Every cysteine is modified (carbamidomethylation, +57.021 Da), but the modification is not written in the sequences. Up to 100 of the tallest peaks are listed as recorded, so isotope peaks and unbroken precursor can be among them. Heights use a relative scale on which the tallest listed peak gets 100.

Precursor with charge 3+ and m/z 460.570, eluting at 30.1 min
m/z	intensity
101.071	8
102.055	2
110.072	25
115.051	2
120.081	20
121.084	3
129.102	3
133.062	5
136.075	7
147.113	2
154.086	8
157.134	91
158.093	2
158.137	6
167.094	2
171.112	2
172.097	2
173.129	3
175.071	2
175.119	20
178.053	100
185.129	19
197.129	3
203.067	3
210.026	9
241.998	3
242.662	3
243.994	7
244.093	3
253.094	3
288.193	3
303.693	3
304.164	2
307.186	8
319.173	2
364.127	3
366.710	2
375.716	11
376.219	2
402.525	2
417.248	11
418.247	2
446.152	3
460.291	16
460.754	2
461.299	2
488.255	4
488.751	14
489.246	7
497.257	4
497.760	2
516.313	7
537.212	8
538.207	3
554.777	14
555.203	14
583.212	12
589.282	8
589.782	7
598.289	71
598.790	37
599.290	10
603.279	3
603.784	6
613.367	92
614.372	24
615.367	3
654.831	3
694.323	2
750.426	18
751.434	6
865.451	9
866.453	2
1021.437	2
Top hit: ALSDQDHPVLER
How sure: very strong
Formula: C58H94N18O21; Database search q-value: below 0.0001; Protein match: biotin carboxylase (RAM_21220, A0A9R0NY31); Location: 1564-1575; Species: Amycolatopsis mediterranei; Neutral mass: 1378.688 Da; Order not shown by the fragments: none
Annotation:
101.071  immonium Q
102.055  immonium E
110.072  immonium H
157.134  a2
158.093  y1-NH3
158.137  a2 isotope
175.071  int SD-CO
175.119  y1
185.129  b2
197.129  int PV
203.067  int SD
244.093  int DQ
253.094  int DH
304.164  y2
307.186  y5^2+
366.710  y6-H2O^2+
375.716  y6^2+
376.219  y6^2+ isotope
417.248  y3
418.247  y3 isotope
446.152  int SDQD
488.255  y8-H2O^2+
488.751  y8-NH3^2+
497.257  y8^2+
497.760  y8^2+ isotope
516.313  y4
554.777  y9^2+
589.282  y10-H2O^2+
589.782  y10-H2O^2+ isotope
598.289  y10^2+
598.790  y10^2+ isotope
599.290  y10^2+ 2nd isotope
613.367  y5
614.372  y5 isotope
654.831  y11^2+
750.426  y6
751.434  y6 isotope
865.451  y7
866.453  y7 isotope

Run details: The specimen is from Amycolatopsis mediterranei S699. Conditions of this sample: material: cells. The protease used was trypsin. Spectra were acquired on Q Exactive.